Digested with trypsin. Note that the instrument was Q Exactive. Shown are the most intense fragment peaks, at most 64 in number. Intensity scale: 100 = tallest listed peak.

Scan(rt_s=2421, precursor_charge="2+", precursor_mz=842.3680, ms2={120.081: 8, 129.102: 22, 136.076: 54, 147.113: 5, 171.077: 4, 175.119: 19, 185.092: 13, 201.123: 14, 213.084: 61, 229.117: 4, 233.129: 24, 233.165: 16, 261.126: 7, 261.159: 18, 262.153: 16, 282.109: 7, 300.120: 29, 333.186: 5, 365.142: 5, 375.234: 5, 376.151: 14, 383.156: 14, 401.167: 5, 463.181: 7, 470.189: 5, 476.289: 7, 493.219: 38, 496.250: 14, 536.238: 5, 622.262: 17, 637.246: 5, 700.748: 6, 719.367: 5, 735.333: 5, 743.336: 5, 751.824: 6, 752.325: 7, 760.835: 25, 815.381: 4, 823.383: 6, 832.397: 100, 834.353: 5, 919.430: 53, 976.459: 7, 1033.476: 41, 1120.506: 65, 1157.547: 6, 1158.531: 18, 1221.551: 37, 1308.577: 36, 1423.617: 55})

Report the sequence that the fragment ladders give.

The precursor ion at m/z 842.3680 carries charge 2+, so its neutral mass is 1682.721 Da.

y series, reading in from the C-terminus, initial value water plus a proton (19.018):
y1 175.119: +156.101 = R
y2 262.153: +87.034 = S
y3 333.186: +71.033 = A
y4 493.219: +160.033 = C(+57.02)
y5 622.262: +129.043 = E
y7 832.397: +210.135 = a gap that fits L/I + P (order open)
y8 919.430: +87.033 = S
y9 1033.476: +114.046 = N
y10 1120.506: +87.030 = S
y11 1221.551: +101.045 = T
y12 1308.577: +87.026 = S
y13 1423.617: +115.040 = D
Between the last y ion and the whole peptide (MH+): 260.11 = a gap that fits L/I + M(+15.99), or P + Y (order open)

b series, N-terminal end first, starting from the mass of a proton (1.007):
b2 261.126: +260.119 = a gap that fits L/I + M(+15.99), or P + Y (order open)
b3 376.151: +115.025 = D
b4 463.181: +87.030 = S

Result: [gap 260.119]DSTSNS[gap 210.135]EC[+57.0215]ASR, incomplete where a mass is shown.

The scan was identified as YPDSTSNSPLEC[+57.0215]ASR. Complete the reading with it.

- YP: calculated 260.116, observed 260.119
- PL: calculated 210.137, observed 210.135
The peptide's calculated mass is 1682.721 Da.

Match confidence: 99%
Annotated peaks:
* 136.076 = immonium Y
* 175.119 = y1
* 185.092 = internal-SP
* 233.129 = a2
* 261.126 = b2
* 262.153 = y2
* 282.109 = internal-PDS-H2O
* 300.120 = internal-PDS
* 333.186 = y3
* 376.151 = b3
* 401.167 = internal-PDST
* 463.181 = b4
* 493.219 = y4
* 622.262 = y5
* 751.824 = y14-H2O++
* 752.325 = y14-NH3++
* 760.835 = y14++
* 815.381 = y7-NH3
* 832.397 = y7
* 919.430 = y8
* 1033.476 = y9
* 1120.506 = y10
* 1221.551 = y11
* 1308.577 = y12
* 1423.617 = y13